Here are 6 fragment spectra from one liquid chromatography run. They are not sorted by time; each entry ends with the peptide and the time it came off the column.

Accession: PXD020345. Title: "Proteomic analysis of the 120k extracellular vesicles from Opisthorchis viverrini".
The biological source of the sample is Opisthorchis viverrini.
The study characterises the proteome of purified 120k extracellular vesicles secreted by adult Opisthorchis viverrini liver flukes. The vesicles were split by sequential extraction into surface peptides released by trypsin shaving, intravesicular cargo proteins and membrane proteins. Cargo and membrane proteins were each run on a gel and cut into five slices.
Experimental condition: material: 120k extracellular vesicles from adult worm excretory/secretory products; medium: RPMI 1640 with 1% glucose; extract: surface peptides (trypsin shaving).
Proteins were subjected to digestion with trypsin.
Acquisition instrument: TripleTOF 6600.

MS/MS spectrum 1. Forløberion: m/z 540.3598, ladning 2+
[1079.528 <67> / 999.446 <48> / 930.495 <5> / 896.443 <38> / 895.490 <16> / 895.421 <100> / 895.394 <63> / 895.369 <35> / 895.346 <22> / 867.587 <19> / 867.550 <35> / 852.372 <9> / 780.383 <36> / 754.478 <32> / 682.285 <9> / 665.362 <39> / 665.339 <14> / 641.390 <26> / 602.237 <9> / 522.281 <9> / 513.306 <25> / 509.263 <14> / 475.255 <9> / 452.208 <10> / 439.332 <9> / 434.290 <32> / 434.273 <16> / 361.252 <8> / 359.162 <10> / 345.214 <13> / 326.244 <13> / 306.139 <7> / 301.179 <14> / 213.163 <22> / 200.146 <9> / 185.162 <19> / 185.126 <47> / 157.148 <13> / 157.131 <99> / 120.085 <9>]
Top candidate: LVLLKPAPTK [98%]
Interpreted peaks:
- y8, 867.550
- y7, 754.478
- y8^2, 434.290
- y6, 641.390
- y5, 513.306
- b2, 213.163
- a2, 185.162
- b3, 326.244
- y3, 345.214
- b4, 439.332
Eluted at 21.8 min

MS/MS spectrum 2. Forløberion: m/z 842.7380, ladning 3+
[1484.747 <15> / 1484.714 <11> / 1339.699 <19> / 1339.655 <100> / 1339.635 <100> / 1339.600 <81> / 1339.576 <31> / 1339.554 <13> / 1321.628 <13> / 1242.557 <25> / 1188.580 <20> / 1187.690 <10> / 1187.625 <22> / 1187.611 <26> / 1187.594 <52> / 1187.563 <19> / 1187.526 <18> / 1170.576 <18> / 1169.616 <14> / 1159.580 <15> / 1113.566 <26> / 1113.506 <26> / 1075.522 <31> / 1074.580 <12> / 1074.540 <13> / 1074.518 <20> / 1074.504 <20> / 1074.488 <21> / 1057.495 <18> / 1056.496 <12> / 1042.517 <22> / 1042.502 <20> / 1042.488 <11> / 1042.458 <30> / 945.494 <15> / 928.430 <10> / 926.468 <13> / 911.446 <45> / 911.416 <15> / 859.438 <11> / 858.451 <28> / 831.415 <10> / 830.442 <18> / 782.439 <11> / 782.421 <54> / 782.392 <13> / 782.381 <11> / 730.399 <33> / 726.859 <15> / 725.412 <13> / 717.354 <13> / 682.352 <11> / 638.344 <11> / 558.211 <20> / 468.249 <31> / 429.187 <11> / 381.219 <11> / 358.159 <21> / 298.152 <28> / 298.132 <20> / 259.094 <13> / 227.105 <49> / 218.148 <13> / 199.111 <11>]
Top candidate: [Acetyl]-SEVKMIQSELPEAMEGSAVSYAK [99%]
Interpreted peaks:
- y13, 1339.635
- b10, 1187.594
- y9, 911.446
- y4, 468.249
- b7, 858.451
- y11, 1113.506
- y12, 1242.557
- b3, 358.159
- b9, 1074.518
- a7, 830.442
- b9-17, 1057.495
- b10-17, 1170.576
- y14^2, 726.859
- y13-18, 1321.628
- y2, 218.148
- b2, 259.094
- y8, 782.392
- b9-18, 1056.496
- y3, 381.219
- y6, 638.344
- y15-18^2, 782.381
- y10, 1042.488
- b13, 1484.714
- b8-17, 928.430
Eluted at 36.0 min

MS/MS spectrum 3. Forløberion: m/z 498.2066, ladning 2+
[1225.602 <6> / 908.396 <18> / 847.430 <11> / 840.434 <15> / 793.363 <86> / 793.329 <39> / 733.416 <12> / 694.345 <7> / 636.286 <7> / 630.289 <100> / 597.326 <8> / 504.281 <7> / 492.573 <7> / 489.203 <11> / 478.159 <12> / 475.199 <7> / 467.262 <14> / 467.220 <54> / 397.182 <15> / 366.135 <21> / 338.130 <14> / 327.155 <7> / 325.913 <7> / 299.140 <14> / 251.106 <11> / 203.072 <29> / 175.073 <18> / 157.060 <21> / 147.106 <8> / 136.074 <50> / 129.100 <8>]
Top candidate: SDYYYER [95%]
Interpreted peaks:
- y4, 630.289
- y5, 793.363
- y3, 467.220
- Y immonium, 136.074
- b2, 203.072
- b3, 366.135
- a2, 175.073
- y6, 908.396
- y5^2, 397.182
- a3, 338.130
- prec-18^2, 489.203
Eluted at 17.4 min

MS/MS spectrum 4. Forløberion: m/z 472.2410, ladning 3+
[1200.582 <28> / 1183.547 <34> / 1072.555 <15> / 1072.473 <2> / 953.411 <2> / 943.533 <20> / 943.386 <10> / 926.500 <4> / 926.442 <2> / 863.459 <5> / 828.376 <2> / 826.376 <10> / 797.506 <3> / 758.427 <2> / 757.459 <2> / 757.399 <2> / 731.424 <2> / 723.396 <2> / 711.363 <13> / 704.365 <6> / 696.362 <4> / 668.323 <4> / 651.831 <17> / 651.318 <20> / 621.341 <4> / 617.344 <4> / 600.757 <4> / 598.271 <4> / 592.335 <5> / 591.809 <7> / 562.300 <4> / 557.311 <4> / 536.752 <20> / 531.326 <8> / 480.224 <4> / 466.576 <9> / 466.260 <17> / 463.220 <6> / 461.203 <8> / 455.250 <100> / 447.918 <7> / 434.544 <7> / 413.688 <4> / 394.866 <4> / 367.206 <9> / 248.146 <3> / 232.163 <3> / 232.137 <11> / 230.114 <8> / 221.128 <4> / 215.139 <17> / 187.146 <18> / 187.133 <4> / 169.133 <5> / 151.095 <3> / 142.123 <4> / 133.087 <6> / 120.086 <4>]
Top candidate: LTQFVDLHNDGR [99%]
Interpreted peaks:
- y10-17, 1183.547
- y10, 1200.582
- y9^2, 536.752
- y11^2, 651.318
- a2, 187.146
- b2, 215.139
- y6, 711.363
- y2, 232.137
- y7, 826.376
- y4, 461.203
- y11^3, 434.544
- b6, 704.365
- y8^2, 463.220
- y7^2, 413.688
- y5, 598.271
Eluted at 23.5 min

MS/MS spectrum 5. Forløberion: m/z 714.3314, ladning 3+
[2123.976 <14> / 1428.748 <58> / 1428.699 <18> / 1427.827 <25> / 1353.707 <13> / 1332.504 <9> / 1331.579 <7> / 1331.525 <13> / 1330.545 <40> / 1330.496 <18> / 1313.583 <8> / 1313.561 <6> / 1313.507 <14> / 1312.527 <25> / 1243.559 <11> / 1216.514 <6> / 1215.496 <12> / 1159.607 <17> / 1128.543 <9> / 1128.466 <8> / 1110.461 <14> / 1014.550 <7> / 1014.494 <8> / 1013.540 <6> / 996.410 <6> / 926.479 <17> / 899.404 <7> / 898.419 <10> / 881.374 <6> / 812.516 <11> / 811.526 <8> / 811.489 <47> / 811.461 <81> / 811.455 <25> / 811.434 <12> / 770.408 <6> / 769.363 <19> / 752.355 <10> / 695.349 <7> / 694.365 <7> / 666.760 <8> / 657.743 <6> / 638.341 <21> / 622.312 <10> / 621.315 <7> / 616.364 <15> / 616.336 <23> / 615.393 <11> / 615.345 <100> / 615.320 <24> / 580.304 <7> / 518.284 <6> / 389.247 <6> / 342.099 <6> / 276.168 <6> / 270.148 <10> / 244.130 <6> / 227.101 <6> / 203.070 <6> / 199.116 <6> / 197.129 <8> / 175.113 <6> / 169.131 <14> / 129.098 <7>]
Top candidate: QARPNAMEDDSDPVPEITR [99%]
Interpreted peaks:
- y5, 615.345
- y7, 811.461
- b12, 1330.545
- b12-18, 1312.527
- b6, 638.341
- b7, 769.363
- y8, 926.479
- b12-17, 1313.507
- PV-28 internal, 169.131
- b10-18, 1110.461
- b11, 1215.496
- y11, 1243.559
- b7-17, 752.355
- b8, 898.419
- y10, 1128.543
- PV internal, 197.129
- b10, 1128.466
- b6-17, 621.315
- b8-17, 881.374
- y2, 276.168
- y3, 389.247
- y4, 518.284
- b9-17, 996.410
- PE internal, 227.101
- y9, 1013.540
Eluted at 23.6 min

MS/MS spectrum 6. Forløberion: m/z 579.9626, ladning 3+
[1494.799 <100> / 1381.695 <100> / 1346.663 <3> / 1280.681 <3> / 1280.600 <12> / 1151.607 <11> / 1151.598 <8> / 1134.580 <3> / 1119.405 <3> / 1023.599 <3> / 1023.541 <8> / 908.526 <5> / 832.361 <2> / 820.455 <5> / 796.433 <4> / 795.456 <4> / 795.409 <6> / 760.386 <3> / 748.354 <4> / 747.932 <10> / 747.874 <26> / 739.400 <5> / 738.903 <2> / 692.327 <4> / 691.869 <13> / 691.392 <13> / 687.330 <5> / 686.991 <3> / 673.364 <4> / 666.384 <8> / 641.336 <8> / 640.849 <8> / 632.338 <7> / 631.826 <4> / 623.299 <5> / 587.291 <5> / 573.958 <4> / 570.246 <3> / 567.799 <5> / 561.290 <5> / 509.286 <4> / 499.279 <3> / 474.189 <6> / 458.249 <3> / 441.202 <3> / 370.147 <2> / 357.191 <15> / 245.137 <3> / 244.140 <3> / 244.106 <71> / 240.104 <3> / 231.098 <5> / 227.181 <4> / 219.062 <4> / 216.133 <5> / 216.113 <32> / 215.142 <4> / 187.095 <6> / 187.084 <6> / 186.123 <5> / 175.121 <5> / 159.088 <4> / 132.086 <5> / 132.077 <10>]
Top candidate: GWITEQDLETYVKR [99%]
Interpreted peaks:
- y11, 1381.695
- y12, 1494.799
- b2, 244.106
- a2, 216.113
- b3, 357.191
- y9, 1151.607
- y5, 666.384
- y8, 1023.541
- y1, 175.121
- TE internal, 231.098
- b5, 587.291
- y9-17^2, 567.799
- y7, 908.526
- prec-18^3, 573.958
- y10-18^2, 631.826
- y9-17, 1134.580
- y12-18^2, 738.903
Eluted at 31.9 min